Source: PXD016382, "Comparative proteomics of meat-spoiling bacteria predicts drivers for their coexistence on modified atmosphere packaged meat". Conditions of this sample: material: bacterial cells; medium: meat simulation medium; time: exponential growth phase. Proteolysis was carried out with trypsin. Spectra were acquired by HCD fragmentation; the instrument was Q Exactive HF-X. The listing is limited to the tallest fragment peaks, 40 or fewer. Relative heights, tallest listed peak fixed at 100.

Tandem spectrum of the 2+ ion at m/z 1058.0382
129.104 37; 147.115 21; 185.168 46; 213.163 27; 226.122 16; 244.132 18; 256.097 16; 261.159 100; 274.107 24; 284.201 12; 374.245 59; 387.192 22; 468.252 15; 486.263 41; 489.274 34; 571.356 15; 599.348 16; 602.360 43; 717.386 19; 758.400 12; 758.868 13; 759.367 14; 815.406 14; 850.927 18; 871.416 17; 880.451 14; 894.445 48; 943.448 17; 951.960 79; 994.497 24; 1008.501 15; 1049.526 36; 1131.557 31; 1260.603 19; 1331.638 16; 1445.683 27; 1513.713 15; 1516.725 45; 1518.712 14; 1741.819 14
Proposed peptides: {"VLN[+0.9840]SAIANAEHNYDLDINK": "99%"}
PTMs: deamidation on N3
Molecular formula: C91H143N25O33
Monoisotopic mass: 2114.0280 Da
Intensity explained: 95%
Bonds covered: 18 of 18
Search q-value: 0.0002
Source protein: Large ribosomal subunit protein uL22 (rplV, A0A1D2LCI4)
Fragment ions: {"y2": 261.16, "y17^2+": 951.96, "y3": 374.25, "y16^2+": 894.45, "a2": 185.17, "y13": 1516.73, "y5": 602.36, "b5": 486.26, "y1-H2O": 129.10, "parent-NH3^2+": 1049.53, "y4": 489.27, "y9": 1131.56, "b2": 213.16, "y12": 1445.68, "y8": 994.50, "N[+0.9840]SA internal": 274.11, "LN[+0.9840]SA internal": 387.19, "y1": 147.12, "y10": 1260.60, "y6": 717.39, "y2-NH3": 244.13, "y15^2+": 850.93, "b16^2+": 871.42, "y17-NH3^2+": 943.45, "N[+0.9840]SA-H2O internal": 256.10, "y11": 1331.64, "b6": 599.35, "b5-H2O": 468.25, "y18^2+": 1008.50, "a6": 571.36, "b14": 1513.71, "y13^2+ isotope": 759.37, "b16": 1741.82, "y14^2+": 815.41, "y7": 880.45, "y13^2+": 758.87}